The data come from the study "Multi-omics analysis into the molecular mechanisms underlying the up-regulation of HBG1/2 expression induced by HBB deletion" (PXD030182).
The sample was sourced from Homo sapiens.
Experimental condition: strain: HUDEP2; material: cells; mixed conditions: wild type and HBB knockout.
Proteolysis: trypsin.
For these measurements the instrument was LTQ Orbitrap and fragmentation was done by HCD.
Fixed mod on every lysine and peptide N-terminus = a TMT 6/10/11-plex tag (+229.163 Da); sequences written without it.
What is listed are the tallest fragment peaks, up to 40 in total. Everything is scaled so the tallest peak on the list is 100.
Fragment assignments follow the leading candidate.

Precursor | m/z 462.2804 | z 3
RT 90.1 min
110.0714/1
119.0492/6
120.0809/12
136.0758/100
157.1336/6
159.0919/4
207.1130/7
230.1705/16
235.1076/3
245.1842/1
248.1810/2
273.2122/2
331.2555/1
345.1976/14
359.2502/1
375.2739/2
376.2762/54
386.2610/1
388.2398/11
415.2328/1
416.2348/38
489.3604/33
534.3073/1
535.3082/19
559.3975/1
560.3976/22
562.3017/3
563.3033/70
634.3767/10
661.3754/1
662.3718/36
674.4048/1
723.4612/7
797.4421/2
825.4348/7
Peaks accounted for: 120.08 -> imm F; 136.08 -> imm Y; 207.11 -> int(YA-CO); 230.17 -> cleaved tag; 235.11 -> int(YA); 245.18 -> y2++; 345.20 -> b1; 359.25 -> y1-NH3; 376.28 -> y1; 388.24 -> a2; 416.23 -> b2; 489.36 -> y2; 535.31 -> a3; 560.40 -> y3; 563.30 -> b3; 634.38 -> a4; 662.37 -> b4; 723.46 -> y4; 797.44 -> a5; 825.43 -> b5
Call: DAFVYAIK
Confidence in the match: 99%
Other possibilities: none
Modified residues: only the fixed ones
Mass error: +1.9 ppm
Matched intensity: 93%
Bonds covered: 7 of 7
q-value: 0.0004
Organism: Homo sapiens
Precursor neutral mass: 1383.819 Da